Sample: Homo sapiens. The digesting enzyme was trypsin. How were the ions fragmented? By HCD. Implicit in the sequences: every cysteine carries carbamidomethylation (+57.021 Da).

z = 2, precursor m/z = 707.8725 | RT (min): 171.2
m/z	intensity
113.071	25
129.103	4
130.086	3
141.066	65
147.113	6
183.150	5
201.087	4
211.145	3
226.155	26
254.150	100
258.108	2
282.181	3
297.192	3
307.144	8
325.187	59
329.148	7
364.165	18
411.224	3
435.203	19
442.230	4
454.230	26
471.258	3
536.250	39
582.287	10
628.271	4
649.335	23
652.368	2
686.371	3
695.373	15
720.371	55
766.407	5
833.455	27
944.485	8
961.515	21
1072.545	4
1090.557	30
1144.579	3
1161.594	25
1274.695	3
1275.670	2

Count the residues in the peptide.
13 residues.

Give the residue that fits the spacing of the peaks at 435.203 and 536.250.
A difference of 101.047 is observed; it matches threonine (T), residue mass 101.048.

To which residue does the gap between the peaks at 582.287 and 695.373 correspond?
Measured gap 113.086 versus residue mass 113.084: a match to leucine or isoleucine (L/I).

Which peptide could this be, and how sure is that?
{"[Carbamyl]-PLAEQIAITAGCK": 0.99}

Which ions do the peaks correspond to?
113.071 = a1 | 129.103 = y1-H2O | 130.086 = y1-NH3 | 141.066 = b1 | 147.113 = y1 | 201.087 = int. AE | 226.155 = a2 | 254.150 = b2 | 258.108 = int. EQ | 297.192 = a3 | 307.144 = y2 | 325.187 = b3 | 329.148 = int. AEQ | 364.165 = y3 | 435.203 = y4 | 442.230 = int. LAEQ | 454.230 = b4 | 536.250 = y5 | 582.287 = b5 | 649.335 = y6 | 695.373 = b6 | 720.371 = y7 | 766.407 = b7 | 833.455 = y8 | 944.485 = y9-NH3 | 961.515 = y9 | 1072.545 = y10-H2O | 1090.557 = y10 | 1161.594 = y11

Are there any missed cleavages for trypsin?
No.

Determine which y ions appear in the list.
y1, y2, y3, y4, y5, y6, y7, y8, y9, y10 and y11.

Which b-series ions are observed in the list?
b1, b2, b3, b4, b5, b6 and b7.

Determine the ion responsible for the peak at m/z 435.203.
The ion observed at m/z 435.203 is y4. It represents the last 4 residues (AGCK), charge 1+.